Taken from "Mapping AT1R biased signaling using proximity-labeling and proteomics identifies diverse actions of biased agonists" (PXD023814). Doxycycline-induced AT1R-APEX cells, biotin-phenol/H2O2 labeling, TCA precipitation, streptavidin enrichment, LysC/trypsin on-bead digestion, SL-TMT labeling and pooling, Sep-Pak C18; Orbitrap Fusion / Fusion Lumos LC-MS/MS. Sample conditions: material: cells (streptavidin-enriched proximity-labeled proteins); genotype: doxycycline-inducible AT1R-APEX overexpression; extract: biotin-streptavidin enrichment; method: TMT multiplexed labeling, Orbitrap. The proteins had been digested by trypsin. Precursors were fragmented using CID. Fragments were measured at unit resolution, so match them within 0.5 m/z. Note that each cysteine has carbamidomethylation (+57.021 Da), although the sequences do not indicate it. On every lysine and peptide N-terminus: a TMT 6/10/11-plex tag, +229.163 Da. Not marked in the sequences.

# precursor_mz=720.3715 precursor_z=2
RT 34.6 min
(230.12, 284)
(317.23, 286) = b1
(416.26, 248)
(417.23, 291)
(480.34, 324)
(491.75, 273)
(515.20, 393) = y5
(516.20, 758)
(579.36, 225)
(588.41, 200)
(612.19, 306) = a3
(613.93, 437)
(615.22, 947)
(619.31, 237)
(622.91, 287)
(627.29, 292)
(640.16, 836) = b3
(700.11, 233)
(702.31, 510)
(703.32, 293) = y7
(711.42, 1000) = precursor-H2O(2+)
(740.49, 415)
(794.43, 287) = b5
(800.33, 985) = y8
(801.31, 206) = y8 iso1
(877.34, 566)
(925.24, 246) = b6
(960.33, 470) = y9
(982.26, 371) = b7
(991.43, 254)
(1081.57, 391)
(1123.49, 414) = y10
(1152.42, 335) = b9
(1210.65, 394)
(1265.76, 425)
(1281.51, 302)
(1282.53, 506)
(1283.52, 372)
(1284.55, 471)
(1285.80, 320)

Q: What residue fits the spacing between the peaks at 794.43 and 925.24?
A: A gap of 130.81 fits methionine (M), residue mass 131.04.

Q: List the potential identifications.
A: SYCPGMGVALR, confident